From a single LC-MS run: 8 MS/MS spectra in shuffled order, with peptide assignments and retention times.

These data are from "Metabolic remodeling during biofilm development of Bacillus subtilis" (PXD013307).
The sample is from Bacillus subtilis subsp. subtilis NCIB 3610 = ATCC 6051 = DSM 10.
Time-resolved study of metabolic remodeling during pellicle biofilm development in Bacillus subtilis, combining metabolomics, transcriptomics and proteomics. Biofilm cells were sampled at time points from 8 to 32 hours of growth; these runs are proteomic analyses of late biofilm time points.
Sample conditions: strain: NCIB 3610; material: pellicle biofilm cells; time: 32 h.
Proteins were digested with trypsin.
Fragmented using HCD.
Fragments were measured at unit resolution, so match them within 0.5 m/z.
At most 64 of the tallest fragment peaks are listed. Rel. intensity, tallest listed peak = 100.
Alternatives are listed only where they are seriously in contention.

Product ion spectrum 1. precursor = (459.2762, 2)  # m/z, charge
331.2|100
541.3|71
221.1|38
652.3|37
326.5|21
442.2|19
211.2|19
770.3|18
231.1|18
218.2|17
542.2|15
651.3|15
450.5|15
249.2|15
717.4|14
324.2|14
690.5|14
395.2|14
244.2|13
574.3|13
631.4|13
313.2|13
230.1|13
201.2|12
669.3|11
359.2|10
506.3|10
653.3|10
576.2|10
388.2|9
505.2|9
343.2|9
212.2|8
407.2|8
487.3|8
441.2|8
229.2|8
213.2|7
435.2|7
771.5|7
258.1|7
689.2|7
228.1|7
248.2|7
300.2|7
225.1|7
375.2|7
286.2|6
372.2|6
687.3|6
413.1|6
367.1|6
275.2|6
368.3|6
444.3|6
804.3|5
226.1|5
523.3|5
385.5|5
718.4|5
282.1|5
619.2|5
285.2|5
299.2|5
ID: FTQPIIAK
Est. probability: 99%
Explained peaks:
331.2|100 "y3"
541.3|71 "y5"
221.1|38 "a2"
652.3|37 "y6-17"
326.5|21 "?"
442.2|19 "?"
211.2|19 "?"
770.3|18 "y7"
231.1|18 "b2-18"
218.2|17 "y2"
542.2|15 "y5 M+1"
651.3|15 "?"
450.5|15 "parent-18^2"
249.2|15 "b2"
717.4|14 "?"
324.2|14 "?"
690.5|14 "?"
395.2|14 "?"
244.2|13 "?"
574.3|13 "?"
631.4|13 "?"
313.2|13 "y3-18"
230.1|13 "?"
201.2|12 "?"
669.3|11 "y6"
359.2|10 "b3-18"
506.3|10 "?"
653.3|10 "y6-17 M+1"
576.2|10 "?"
388.2|9 "?"
505.2|9 "?"
343.2|9 "?"
212.2|8 "?"
407.2|8 "?"
487.3|8 "?"
441.2|8 "?"
229.2|8 "?"
213.2|7 "?"
435.2|7 "?"
771.5|7 "?"
258.1|7 "?"
689.2|7 "?"
228.1|7 "?"
248.2|7 "?"
300.2|7 "?"
225.1|7 "?"
375.2|7 "?"
286.2|6 "?"
372.2|6 "?"
687.3|6 "?"
413.1|6 "?"
367.1|6 "?"
275.2|6 "?"
368.3|6 "?"
444.3|6 "y4"
804.3|5 "?"
226.1|5 "?"
523.3|5 "?"
385.5|5 "?"
718.4|5 "?"
282.1|5 "?"
619.2|5 "?"
285.2|5 "?"
299.2|5 "?"
RT (min): 30.6

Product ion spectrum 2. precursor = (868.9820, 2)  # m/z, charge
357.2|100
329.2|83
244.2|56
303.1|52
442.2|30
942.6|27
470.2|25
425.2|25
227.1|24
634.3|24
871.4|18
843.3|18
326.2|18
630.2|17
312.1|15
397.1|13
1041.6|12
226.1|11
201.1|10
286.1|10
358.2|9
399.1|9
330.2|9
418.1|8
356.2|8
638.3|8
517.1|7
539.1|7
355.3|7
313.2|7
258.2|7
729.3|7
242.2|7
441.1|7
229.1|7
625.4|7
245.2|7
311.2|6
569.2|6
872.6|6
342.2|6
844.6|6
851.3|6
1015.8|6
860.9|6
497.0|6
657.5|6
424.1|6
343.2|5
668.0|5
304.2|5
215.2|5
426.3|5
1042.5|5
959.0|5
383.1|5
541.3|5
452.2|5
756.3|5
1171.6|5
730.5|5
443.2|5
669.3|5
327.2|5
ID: AGDIIPEVVNVLVDQR
Est. probability: 99%
Explained peaks:
357.2|100 "b4"
329.2|83 "a4"
244.2|56 "b3"
303.1|52 "y2"
442.2|30 "a5"
942.6|27 "y8"
470.2|25 "b5"
425.2|25 "?"
227.1|24 "?"
634.3|24 "y11^2"
871.4|18 "?"
843.3|18 "y7"
326.2|18 "?"
630.2|17 "y5"
312.1|15 "?"
397.1|13 "?"
1041.6|12 "y9"
226.1|11 "b3-18"
201.1|10 "?"
286.1|10 "y2-17"
358.2|9 "b4 M+1"
399.1|9 "?"
330.2|9 "?"
418.1|8 "y3"
356.2|8 "?"
638.3|8 "?"
517.1|7 "y4"
539.1|7 "a6"
355.3|7 "?"
313.2|7 "?"
258.2|7 "?"
729.3|7 "y6"
242.2|7 "?"
441.1|7 "?"
229.1|7 "?"
625.4|7 "?"
245.2|7 "?"
311.2|6 "?"
569.2|6 "?"
872.6|6 "?"
342.2|6 "?"
844.6|6 "?"
851.3|6 "?"
1015.8|6 "?"
860.9|6 "?"
497.0|6 "?"
657.5|6 "?"
424.1|6 "?"
343.2|5 "?"
668.0|5 "?"
304.2|5 "?"
215.2|5 "?"
426.3|5 "?"
1042.5|5 "y9 M+1"
959.0|5 "?"
383.1|5 "?"
541.3|5 "?"
452.2|5 "b5-18"
756.3|5 "?"
1171.6|5 "?"
730.5|5 "?"
443.2|5 "?"
669.3|5 "?"
327.2|5 "?"
RT (min): 61.9

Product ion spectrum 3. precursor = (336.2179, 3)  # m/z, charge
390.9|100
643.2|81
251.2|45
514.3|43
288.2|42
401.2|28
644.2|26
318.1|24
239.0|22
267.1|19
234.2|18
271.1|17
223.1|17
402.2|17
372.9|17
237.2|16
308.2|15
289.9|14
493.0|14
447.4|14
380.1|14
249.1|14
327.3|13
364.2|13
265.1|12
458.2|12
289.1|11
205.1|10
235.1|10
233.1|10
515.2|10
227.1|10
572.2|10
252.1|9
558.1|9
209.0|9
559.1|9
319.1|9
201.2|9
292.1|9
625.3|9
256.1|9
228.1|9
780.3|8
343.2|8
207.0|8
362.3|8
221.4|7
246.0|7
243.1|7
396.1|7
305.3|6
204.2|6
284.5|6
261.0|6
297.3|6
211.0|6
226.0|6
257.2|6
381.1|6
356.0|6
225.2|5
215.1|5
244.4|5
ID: IIHELLLR
Est. probability: 99%
Explained peaks:
390.9|100 "y6^2"
643.2|81 "y5"
251.2|45 "?"
514.3|43 "y4"
288.2|42 "y2"
401.2|28 "y3"
644.2|26 "y5 M+1"
318.1|24 "?"
239.0|22 "?"
267.1|19 "?"
234.2|18 "?"
271.1|17 "y2-17"
223.1|17 "?"
402.2|17 "?"
372.9|17 "?"
237.2|16 "?"
308.2|15 "?"
289.9|14 "?"
493.0|14 "?"
447.4|14 "y7^2"
380.1|14 "?"
249.1|14 "?"
327.3|13 "?"
364.2|13 "b3"
265.1|12 "?"
458.2|12 "?"
289.1|11 "?"
205.1|10 "?"
235.1|10 "?"
233.1|10 "?"
515.2|10 "y4 M+1"
227.1|10 "b2"
572.2|10 "?"
252.1|9 "?"
558.1|9 "?"
209.0|9 "?"
559.1|9 "?"
319.1|9 "?"
201.2|9 "?"
292.1|9 "?"
625.3|9 "?"
256.1|9 "?"
228.1|9 "?"
780.3|8 "y6"
343.2|8 "?"
207.0|8 "?"
362.3|8 "?"
221.4|7 "?"
246.0|7 "?"
243.1|7 "?"
396.1|7 "?"
305.3|6 "?"
204.2|6 "?"
284.5|6 "?"
261.0|6 "y6^3"
297.3|6 "?"
211.0|6 "?"
226.0|6 "?"
257.2|6 "?"
381.1|6 "?"
356.0|6 "?"
225.2|5 "?"
215.1|5 "?"
244.4|5 "?"
RT (min): 35.8

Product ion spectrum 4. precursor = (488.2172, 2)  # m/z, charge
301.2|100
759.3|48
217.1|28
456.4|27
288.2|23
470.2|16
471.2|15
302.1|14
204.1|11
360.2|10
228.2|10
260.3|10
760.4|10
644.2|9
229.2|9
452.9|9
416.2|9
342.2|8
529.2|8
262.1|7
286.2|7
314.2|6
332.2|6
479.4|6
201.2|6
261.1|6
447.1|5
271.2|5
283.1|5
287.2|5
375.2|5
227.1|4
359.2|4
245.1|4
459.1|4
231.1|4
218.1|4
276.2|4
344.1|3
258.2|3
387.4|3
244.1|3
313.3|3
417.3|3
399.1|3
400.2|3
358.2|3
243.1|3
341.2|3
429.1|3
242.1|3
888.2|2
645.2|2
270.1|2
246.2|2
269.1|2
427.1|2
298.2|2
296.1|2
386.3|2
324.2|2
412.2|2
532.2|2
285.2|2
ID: SEDDLDPGK
Est. probability: 99%
Explained peaks:
301.2|100 "y3"
759.3|48 "y7"
217.1|28 "b2"
456.4|27 "?"
288.2|23 "?"
470.2|16 "?"
471.2|15 "?"
302.1|14 "?"
204.1|11 "y2"
360.2|10 "?"
228.2|10 "?"
260.3|10 "?"
760.4|10 "y7 M+1"
644.2|9 "y6"
229.2|9 "?"
452.9|9 "?"
416.2|9 "y4"
342.2|8 "?"
529.2|8 "y5"
262.1|7 "?"
286.2|7 "?"
314.2|6 "?"
332.2|6 "b3"
479.4|6 "?"
201.2|6 "?"
261.1|6 "?"
447.1|5 "b4"
271.2|5 "?"
283.1|5 "y3-18"
287.2|5 "?"
375.2|5 "?"
227.1|4 "?"
359.2|4 "?"
245.1|4 "?"
459.1|4 "?"
231.1|4 "?"
218.1|4 "?"
276.2|4 "?"
344.1|3 "?"
258.2|3 "?"
387.4|3 "?"
244.1|3 "?"
313.3|3 "?"
417.3|3 "y4 M+1"
399.1|3 "y4-17"
400.2|3 "?"
358.2|3 "?"
243.1|3 "?"
341.2|3 "?"
429.1|3 "b4-18"
242.1|3 "?"
888.2|2 "?"
645.2|2 "y6 M+1"
270.1|2 "?"
246.2|2 "?"
269.1|2 "?"
427.1|2 "?"
298.2|2 "?"
296.1|2 "?"
386.3|2 "?"
324.2|2 "?"
412.2|2 "?"
532.2|2 "a5"
285.2|2 "?"
RT (min): 18.8

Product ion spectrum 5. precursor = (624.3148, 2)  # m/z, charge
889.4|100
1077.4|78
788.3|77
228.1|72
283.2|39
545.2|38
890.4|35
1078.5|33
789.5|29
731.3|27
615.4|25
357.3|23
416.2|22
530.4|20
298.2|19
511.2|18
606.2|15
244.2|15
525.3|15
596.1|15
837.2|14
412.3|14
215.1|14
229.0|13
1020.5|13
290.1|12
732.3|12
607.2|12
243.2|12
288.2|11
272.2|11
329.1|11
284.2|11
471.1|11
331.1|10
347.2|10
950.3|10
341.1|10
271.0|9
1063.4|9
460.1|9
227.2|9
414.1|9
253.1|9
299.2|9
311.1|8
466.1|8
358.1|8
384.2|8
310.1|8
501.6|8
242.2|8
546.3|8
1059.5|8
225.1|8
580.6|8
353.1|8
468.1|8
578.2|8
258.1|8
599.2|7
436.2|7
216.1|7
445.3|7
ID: GIGMTGWEQIR
Est. probability: 99%
Explained peaks:
889.4|100 "y7"
1077.4|78 "y9"
788.3|77 "y6"
228.1|72 "b3"
283.2|39 "?"
545.2|38 "y4"
890.4|35 "y7 M+1"
1078.5|33 "y9 M+1"
789.5|29 "y6 M+1"
731.3|27 "y5"
615.4|25 "parent-18^2"
357.3|23 "?"
416.2|22 "y3"
530.4|20 "?"
298.2|19 "?"
511.2|18 "?"
606.2|15 "?"
244.2|15 "?"
525.3|15 "?"
596.1|15 "?"
837.2|14 "?"
412.3|14 "?"
215.1|14 "?"
229.0|13 "?"
1020.5|13 "y8"
290.1|12 "?"
732.3|12 "y5 M+1"
607.2|12 "?"
243.2|12 "?"
288.2|11 "y2"
272.2|11 "?"
329.1|11 "?"
284.2|11 "?"
471.1|11 "?"
331.1|10 "a4"
347.2|10 "?"
950.3|10 "?"
341.1|10 "b4-18"
271.0|9 "?"
1063.4|9 "?"
460.1|9 "b5"
227.2|9 "?"
414.1|9 "?"
253.1|9 "?"
299.2|9 "?"
311.1|8 "?"
466.1|8 "?"
358.1|8 "?"
384.2|8 "?"
310.1|8 "?"
501.6|8 "?"
242.2|8 "?"
546.3|8 "y4 M+1"
1059.5|8 "y9-18"
225.1|8 "?"
580.6|8 "?"
353.1|8 "?"
468.1|8 "?"
578.2|8 "?"
258.1|8 "?"
599.2|7 "?"
436.2|7 "y7-18^2"
216.1|7 "?"
445.3|7 "y7^2"
RT (min): 41.9

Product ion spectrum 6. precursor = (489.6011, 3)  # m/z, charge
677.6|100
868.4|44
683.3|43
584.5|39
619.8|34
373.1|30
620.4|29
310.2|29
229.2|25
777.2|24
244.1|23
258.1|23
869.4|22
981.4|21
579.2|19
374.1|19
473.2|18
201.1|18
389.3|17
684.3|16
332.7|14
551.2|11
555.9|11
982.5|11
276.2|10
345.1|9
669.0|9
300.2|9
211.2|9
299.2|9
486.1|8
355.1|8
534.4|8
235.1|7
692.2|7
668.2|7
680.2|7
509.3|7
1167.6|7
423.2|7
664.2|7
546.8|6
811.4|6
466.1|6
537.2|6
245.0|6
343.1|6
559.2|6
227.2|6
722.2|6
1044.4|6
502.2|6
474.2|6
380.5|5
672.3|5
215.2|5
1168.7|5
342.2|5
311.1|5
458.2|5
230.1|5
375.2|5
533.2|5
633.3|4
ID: IDAGEIGKPIYYK
Est. probability: 99%
Explained peaks:
677.6|100 "y12^2"
868.4|44 "y7"
683.3|43 "y5"
584.5|39 "y10^2"
619.8|34 "y11^2"
373.1|30 "?"
620.4|29 "?"
310.2|29 "y2"
229.2|25 "b2"
777.2|24 "?"
244.1|23 "?"
258.1|23 "?"
869.4|22 "y7 M+1"
981.4|21 "y8"
579.2|19 "b11^2"
374.1|19 "?"
473.2|18 "y3"
201.1|18 "a2"
389.3|17 "?"
684.3|16 "y5 M+1"
332.7|14 "?"
551.2|11 "?"
555.9|11 "y9^2"
982.5|11 "y8 M+1"
276.2|10 "?"
345.1|9 "?"
669.0|9 "?"
300.2|9 "b6^2 or b3"
211.2|9 "?"
299.2|9 "?"
486.1|8 "b5"
355.1|8 "?"
534.4|8 "?"
235.1|7 "?"
692.2|7 "?"
668.2|7 "?"
680.2|7 "?"
509.3|7 "?"
1167.6|7 "y10"
423.2|7 "?"
664.2|7 "?"
546.8|6 "?"
811.4|6 "y6"
466.1|6 "?"
537.2|6 "?"
245.0|6 "?"
343.1|6 "?"
559.2|6 "?"
227.2|6 "?"
722.2|6 "?"
1044.4|6 "?"
502.2|6 "?"
474.2|6 "y3 M+1"
380.5|5 "?"
672.3|5 "?"
215.2|5 "?"
1168.7|5 "y10 M+1"
342.2|5 "y5^2"
311.1|5 "?"
458.2|5 "a5"
230.1|5 "?"
375.2|5 "?"
533.2|5 "?"
633.3|4 "?"
RT (min): 33.6

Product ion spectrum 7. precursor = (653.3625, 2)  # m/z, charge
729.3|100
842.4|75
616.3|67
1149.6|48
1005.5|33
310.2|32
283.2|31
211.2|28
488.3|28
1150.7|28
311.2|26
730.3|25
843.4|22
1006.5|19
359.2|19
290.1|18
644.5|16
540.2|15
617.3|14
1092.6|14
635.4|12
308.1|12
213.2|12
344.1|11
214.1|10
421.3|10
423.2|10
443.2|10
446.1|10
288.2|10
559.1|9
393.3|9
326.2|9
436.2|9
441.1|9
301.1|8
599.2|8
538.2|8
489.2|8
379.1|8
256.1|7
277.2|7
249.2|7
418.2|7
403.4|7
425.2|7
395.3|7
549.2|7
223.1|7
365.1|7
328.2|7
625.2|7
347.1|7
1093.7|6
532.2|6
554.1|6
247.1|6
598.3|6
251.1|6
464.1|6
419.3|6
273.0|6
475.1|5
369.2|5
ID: GVGSYLLQEALR
Est. probability: 99%
Explained peaks:
729.3|100 "y6"
842.4|75 "y7"
616.3|67 "y5"
1149.6|48 "y10"
1005.5|33 "y8"
310.2|32 "?"
283.2|31 "b4-18"
211.2|28 "?"
488.3|28 "y4"
1150.7|28 "y10 M+1"
311.2|26 "?"
730.3|25 "y6 M+1"
843.4|22 "y7 M+1"
1006.5|19 "y8 M+1"
359.2|19 "y3"
290.1|18 "?"
644.5|16 "parent-18^2"
540.2|15 "?"
617.3|14 "y5 M+1"
1092.6|14 "y9"
635.4|12 "?"
308.1|12 "?"
213.2|12 "?"
344.1|11 "?"
214.1|10 "b3"
421.3|10 "?"
423.2|10 "?"
443.2|10 "?"
446.1|10 "b5-18"
288.2|10 "y2"
559.1|9 "?"
393.3|9 "?"
326.2|9 "?"
436.2|9 "a5"
441.1|9 "?"
301.1|8 "b4"
599.2|8 "y5-17"
538.2|8 "?"
489.2|8 "y4 M+1"
379.1|8 "?"
256.1|7 "?"
277.2|7 "?"
249.2|7 "?"
418.2|7 "?"
403.4|7 "?"
425.2|7 "?"
395.3|7 "?"
549.2|7 "a6"
223.1|7 "?"
365.1|7 "y6^2"
328.2|7 "?"
625.2|7 "?"
347.1|7 "?"
1093.7|6 "y9 M+1"
532.2|6 "?"
554.1|6 "?"
247.1|6 "?"
598.3|6 "y5-18"
251.1|6 "?"
464.1|6 "b5"
419.3|6 "?"
273.0|6 "?"
475.1|5 "?"
369.2|5 "?"
RT (min): 49.1

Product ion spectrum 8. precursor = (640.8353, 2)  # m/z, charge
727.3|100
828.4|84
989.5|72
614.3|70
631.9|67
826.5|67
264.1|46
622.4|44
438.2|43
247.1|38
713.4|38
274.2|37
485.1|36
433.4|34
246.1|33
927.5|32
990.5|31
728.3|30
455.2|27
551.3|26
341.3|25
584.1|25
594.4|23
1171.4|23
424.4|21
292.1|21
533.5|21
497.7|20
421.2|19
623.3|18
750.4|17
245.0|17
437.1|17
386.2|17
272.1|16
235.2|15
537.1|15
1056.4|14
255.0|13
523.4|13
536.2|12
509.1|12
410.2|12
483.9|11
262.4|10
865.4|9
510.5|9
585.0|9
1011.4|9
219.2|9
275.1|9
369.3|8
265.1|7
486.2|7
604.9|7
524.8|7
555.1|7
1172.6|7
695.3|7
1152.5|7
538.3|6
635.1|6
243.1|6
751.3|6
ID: QYYVIEVNPR
Est. probability: 99%
Explained peaks:
727.3|100 "y6"
828.4|84 "?"
989.5|72 "y8"
614.3|70 "y5"
631.9|67 "parent-18^2"
826.5|67 "y7"
264.1|46 "a2"
622.4|44 "?"
438.2|43 "?"
247.1|38 "?"
713.4|38 "?"
274.2|37 "b2-18"
485.1|36 "y4"
433.4|34 "?"
246.1|33 "?"
927.5|32 "?"
990.5|31 "y8 M+1"
728.3|30 "y6 M+1"
455.2|27 "b3"
551.3|26 "?"
341.3|25 "?"
584.1|25 "?"
594.4|23 "?"
1171.4|23 "?"
424.4|21 "?"
292.1|21 "b2"
533.5|21 "?"
497.7|20 "?"
421.2|19 "?"
623.3|18 "?"
750.4|17 "?"
245.0|17 "?"
437.1|17 "b3-18"
386.2|17 "y3"
272.1|16 "y2"
235.2|15 "?"
537.1|15 "b4-17"
1056.4|14 "?"
255.0|13 "y2-17"
523.4|13 "?"
536.2|12 "b4-18"
509.1|12 "?"
410.2|12 "?"
483.9|11 "?"
262.4|10 "?"
865.4|9 "?"
510.5|9 "?"
585.0|9 "?"
1011.4|9 "?"
219.2|9 "?"
275.1|9 "?"
369.3|8 "?"
265.1|7 "?"
486.2|7 "y4 M+1"
604.9|7 "?"
524.8|7 "?"
555.1|7 "?"
1172.6|7 "?"
695.3|7 "?"
1152.5|7 "y9"
538.3|6 "b4-17 M+1"
635.1|6 "?"
243.1|6 "?"
751.3|6 "?"
RT (min): 37.5